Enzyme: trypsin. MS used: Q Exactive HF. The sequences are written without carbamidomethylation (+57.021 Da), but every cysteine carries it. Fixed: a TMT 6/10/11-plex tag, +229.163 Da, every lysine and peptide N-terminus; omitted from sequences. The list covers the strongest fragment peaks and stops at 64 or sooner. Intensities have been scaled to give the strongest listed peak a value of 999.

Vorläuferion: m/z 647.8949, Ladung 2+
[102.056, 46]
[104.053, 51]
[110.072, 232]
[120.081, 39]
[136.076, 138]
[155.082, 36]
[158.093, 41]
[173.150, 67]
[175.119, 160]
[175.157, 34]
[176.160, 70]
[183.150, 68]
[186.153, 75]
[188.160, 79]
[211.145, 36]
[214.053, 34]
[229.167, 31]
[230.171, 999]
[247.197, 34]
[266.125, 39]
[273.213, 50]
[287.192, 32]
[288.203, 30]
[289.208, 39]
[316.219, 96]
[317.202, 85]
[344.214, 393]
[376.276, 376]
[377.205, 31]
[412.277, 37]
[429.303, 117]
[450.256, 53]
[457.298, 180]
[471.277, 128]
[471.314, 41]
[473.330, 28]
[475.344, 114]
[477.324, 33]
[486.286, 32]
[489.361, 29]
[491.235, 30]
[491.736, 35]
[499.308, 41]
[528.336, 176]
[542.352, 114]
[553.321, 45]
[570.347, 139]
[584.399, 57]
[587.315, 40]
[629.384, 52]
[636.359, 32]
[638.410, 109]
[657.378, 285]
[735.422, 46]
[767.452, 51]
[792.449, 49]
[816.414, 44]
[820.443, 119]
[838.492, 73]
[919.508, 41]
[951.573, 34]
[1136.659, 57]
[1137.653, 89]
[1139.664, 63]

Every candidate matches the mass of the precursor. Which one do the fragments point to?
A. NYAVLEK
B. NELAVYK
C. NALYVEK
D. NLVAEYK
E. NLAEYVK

Chosen: E (NLAEYVK). Matched b and y ions by option: 4 for A, 6 for B, 6 for C, 6 for D and 12 for E.

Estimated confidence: high, 99%
Ion assignments: {"102.056": "imm(E)", "136.076": "imm(Y)", "230.171": "cleaved tag", "316.219": "a1+", "344.214": "b1+", "376.276": "y1+", "429.303": "a2+", "457.298": "b2+", "475.344": "y2+", "528.336": "b3+", "629.384": "a4+", "638.410": "y3+", "657.378": "b4+", "767.452": "y4+", "792.449": "a5+", "820.443": "b5+", "838.492": "y5+", "919.508": "b6+", "951.573": "y6+"}
Probably co-isolated: SPGVMDNPLVM[+15.9949]HQLR (3+, m/z 647.01): y1+ 175.119, y2+ 288.203, b3+ 471.277, y4+ 553.321, b4+ 570.347, b6+ 816.414